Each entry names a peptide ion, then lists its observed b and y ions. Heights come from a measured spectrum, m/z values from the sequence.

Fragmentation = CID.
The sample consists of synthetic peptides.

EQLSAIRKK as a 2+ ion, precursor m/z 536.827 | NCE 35
258.108|0.33 b2
275.208|0.13 y2
371.193|0.13 b3
399.727|0.13 b7^2+
408.277|0.27 y7^2+
431.309|0.27 y3
463.775|1.00 b8^2+
472.306|0.93 y8^2+
529.262|0.13 b5
544.393|0.20 y4
615.430|0.27 y5
702.462|0.87 y6
798.447|0.20 b7
815.546|0.60 y7
926.542|0.53 b8

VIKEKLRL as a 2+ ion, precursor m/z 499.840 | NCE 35
213.160|0.05 b2
288.203|0.04 y2
341.255|0.03 b3
393.763|1.00 y6^2+
401.287|0.10 y3
434.292|0.35 b7^2+
450.305|0.28 y7^2+
470.297|0.12 b4
529.382|0.21 y4
598.392|0.02 b5
658.425|0.45 y5
711.476|0.02 b6
786.520|0.40 y6
867.577|0.02 b7

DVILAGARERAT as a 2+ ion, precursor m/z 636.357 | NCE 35
215.103|0.06 b2
328.187|0.12 b3
347.204|0.07 y3
352.196|0.01 y6^2+
380.707|0.01 y7^2+
416.225|0.02 y8^2+
441.271|0.06 b4
463.259|0.01 b9^2+
472.767|0.03 y9^2+
476.246|0.05 y4
512.308|0.04 b5
529.309|0.08 y10^2+
541.309|0.27 b10^2+
569.329|0.05 b6
576.828|0.16 b11^2+
578.844|1.00 y11^2+
760.406|0.03 y7
796.468|0.06 b8
831.443|0.03 y8
925.510|0.12 b9
944.527|0.02 y9

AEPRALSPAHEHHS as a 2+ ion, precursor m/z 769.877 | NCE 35
243.109|0.02 y2
380.168|0.04 y3
509.210|0.02 y4
525.278|0.02 b5
580.296|0.03 b11^2+
638.362|0.05 b6
646.269|0.04 y5
648.826|0.13 b12^2+
669.837|1.00 y12^2+
717.306|0.43 y6
725.394|0.08 b7
814.359|0.09 y7
893.484|0.05 b9
901.391|0.04 y8
1030.543|0.07 b10
1085.512|0.02 y10
1159.585|0.14 b11
1296.644|0.12 b12

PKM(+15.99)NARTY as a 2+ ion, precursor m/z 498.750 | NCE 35
182.081|0.10 y1
226.155|0.43 b2
283.129|0.07 y2
312.659|0.02 y5^2+
357.689|0.14 b6^2+
373.190|0.11 b3
386.176|0.07 y6^2+
408.213|0.44 b7^2+
439.230|0.15 y3
450.224|0.60 y7^2+
487.233|0.28 b4
510.267|0.09 y4
558.270|0.05 b5
624.310|0.31 y5
714.372|0.06 b6
771.345|1.00 y6
815.419|0.07 b7
899.440|0.04 y7

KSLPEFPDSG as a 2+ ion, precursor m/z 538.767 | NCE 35
163.071|0.03 y2
216.134|0.02 b2
278.098|0.02 y3
329.218|0.30 b3
375.151|0.70 y4
400.221|0.02 b7^2+
426.271|0.03 b4
457.735|0.02 b8^2+
501.251|0.42 b9^2+
522.219|0.28 y5
555.314|0.24 b5
651.262|0.04 y6
702.382|1.00 b6
748.315|0.56 y7
799.435|0.02 b7
861.399|0.03 y8
914.462|0.14 b8

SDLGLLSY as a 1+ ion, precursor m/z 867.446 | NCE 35
316.150|0.03 b3
373.172|0.05 b4
382.197|0.03 y3
486.256|0.40 b5
495.281|0.02 y4
552.303|0.03 y5
599.340|1.00 b6
665.387|0.11 y6
686.372|0.92 b7

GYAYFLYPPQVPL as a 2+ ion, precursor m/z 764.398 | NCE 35
229.155|0.04 y2
292.129|0.03 b3
328.223|0.01 y3
455.193|0.07 b4
456.282|0.02 y4
553.334|0.02 y5
602.261|0.06 b5
650.387|1.00 y6
715.345|0.31 b6
813.451|0.34 y7
878.408|0.81 b7
926.535|0.09 y8
975.461|0.02 b8
1073.603|0.18 y9
1200.572|0.02 b10
1299.641|0.13 b11

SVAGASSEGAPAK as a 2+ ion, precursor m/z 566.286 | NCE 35
187.108|0.10 b2
218.150|0.03 y2
258.145|0.12 b3
315.166|0.94 b4
386.240|0.47 y4
409.206|0.02 y9^2+
437.717|0.03 y10^2+
443.261|0.28 y5
473.235|0.56 b6
522.770|0.02 y12^2+
560.267|0.03 b7
572.304|0.06 y6
659.336|0.27 y7
689.310|0.12 b8
746.368|0.84 y8
817.405|1.00 y9
874.427|0.42 y10
914.421|0.02 b11
945.464|0.40 y11
985.458|0.13 b12

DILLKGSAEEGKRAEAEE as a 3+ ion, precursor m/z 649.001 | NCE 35
229.118|0.17 b2
342.202|0.24 b3
348.140|0.03 y3
445.222|0.15 y8^2+
455.286|0.07 b4
464.261|0.01 b9^2+
477.183|0.01 y4
509.744|0.18 y9^2+
528.782|0.02 b10^2+
548.220|0.03 y5
557.293|0.05 b11^2+
574.265|0.07 y10^2+
583.381|0.03 b5
609.784|0.05 y11^2+
621.340|0.04 b12^2+
640.403|0.17 b6
653.299|0.01 y12^2+
681.810|0.85 y13^2+
699.391|0.06 b13^2+
704.321|0.06 y6
727.435|0.02 b7
734.910|0.04 b14^2+
745.858|1.00 y14^2+
798.472|0.02 b8
799.431|0.17 b15^2+
802.400|0.85 y15^2+
832.416|0.04 y7
834.949|0.21 b16^2+
858.942|0.84 y16^2+
889.437|0.07 y8
899.471|0.50 b17^2+
927.515|0.06 b9
1018.480|0.03 y9
1056.557|0.03 b10
1362.613|0.01 y13

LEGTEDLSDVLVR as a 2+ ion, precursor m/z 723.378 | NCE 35
243.134|0.15 b2
274.187|0.10 y2
300.155|0.03 b3
387.271|0.30 y3
401.203|0.07 b4
486.340|0.25 y4
530.246|0.08 b5
573.804|0.01 y10^2+
601.367|0.32 y5
602.314|0.14 y11^2+
645.273|0.15 b6
666.836|0.14 y12^2+
688.399|0.93 y6
758.357|0.16 b7
801.483|0.36 y7
845.389|0.04 b8
916.510|0.70 y8
960.416|0.13 b9
1045.552|0.47 y9
1059.484|0.15 b10
1146.600|0.12 y10
1172.568|0.07 b11
1203.622|1.00 y11
1271.637|0.15 b12
1332.664|0.02 y12

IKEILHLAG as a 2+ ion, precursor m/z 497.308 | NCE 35
199.113|0.02 y4^2+
242.186|0.19 b2
242.660|0.03 b4^2+
260.160|0.05 y3
312.197|0.01 y6^2+
367.732|0.12 b6^2+
371.229|0.15 b3
397.219|0.30 y4
424.274|0.40 b7^2+
440.766|0.43 y8^2+
459.792|1.00 b8^2+
484.313|0.14 b4
510.303|0.17 y5
597.397|0.17 b5
623.388|0.16 y6
734.456|0.35 b6
752.430|0.83 y7
847.540|0.09 b7
880.525|0.04 y8